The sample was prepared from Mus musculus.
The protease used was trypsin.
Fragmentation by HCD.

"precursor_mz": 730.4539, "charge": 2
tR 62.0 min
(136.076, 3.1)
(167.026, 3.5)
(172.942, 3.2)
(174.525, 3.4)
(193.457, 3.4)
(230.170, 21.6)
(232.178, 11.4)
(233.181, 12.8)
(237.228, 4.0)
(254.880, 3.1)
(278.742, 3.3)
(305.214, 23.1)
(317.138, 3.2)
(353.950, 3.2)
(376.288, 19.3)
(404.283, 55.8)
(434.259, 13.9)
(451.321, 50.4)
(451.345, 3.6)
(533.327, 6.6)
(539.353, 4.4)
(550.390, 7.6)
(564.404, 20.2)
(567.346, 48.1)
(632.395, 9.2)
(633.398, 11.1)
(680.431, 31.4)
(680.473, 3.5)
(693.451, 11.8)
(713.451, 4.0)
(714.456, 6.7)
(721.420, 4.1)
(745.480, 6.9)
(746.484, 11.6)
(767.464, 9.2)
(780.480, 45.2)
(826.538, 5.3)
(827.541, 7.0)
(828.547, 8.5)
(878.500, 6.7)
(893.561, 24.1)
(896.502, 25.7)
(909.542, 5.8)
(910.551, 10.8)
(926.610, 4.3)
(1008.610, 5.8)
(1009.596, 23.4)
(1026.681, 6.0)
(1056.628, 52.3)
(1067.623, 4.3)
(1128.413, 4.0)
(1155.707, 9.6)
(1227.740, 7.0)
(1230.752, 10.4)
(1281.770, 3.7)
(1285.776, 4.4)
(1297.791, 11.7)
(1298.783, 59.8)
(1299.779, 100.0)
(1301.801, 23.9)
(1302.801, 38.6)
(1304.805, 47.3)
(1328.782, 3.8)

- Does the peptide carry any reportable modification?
  Yes, list a TMTpro tag on the N-terminus and a TMTpro tag on K7.

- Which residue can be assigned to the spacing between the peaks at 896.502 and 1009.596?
  Here the gap is 113.094, a match for leucine or isoleucine (L/I) with its residue mass of 113.084.

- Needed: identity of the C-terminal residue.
  Residue: lysine (K).

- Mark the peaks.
  451.321 y1 +K(+304.21), 564.404 y2 +L, 693.451 y3 +E, 780.480 y4 +S, 893.561 y5 +I, 1056.628 y6 +Y, 404.283 b1 +(+304.21)-V, 567.346 b2 +Y, 680.431 b3 +I, 767.464 b4 +S, 896.502 b5 +E, 1009.596 b6 +L, 878.500 b5-H2O, 376.288 a1, 539.353 a2, 136.076 imm(Y), 305.214 intact tag

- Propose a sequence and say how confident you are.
  1. (+304.21)-VYISELK(+304.21)	99%